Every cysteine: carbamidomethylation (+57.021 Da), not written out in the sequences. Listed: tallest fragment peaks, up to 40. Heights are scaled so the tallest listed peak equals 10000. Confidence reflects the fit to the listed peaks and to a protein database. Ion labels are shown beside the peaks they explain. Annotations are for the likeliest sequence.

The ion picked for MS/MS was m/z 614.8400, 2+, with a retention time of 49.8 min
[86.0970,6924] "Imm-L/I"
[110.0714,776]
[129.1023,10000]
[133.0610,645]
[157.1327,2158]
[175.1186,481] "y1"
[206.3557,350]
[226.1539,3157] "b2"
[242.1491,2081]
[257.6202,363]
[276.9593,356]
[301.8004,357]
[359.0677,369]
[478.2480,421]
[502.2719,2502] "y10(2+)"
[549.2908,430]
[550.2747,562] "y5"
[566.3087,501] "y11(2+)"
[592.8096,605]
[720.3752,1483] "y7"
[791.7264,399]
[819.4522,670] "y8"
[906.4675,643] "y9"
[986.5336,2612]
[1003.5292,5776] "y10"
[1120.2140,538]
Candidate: PKPSVGINGFGR (secure)
Mods: none
Calculated mass: 1227.6724 Da
Share of listed intensity explained: 50%
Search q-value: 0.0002
Taxon: Caenorhabditis elegans
Stretches of unproven order: G6-I7, N8-G11

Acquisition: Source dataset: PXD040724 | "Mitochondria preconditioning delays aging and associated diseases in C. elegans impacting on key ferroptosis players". The sample was taken from Caenorhabditis elegans. Experimental condition: material: whole worms; extract: tryptic digest of worm lysate. The protease used was trypsin. Recorded on Q Exactive.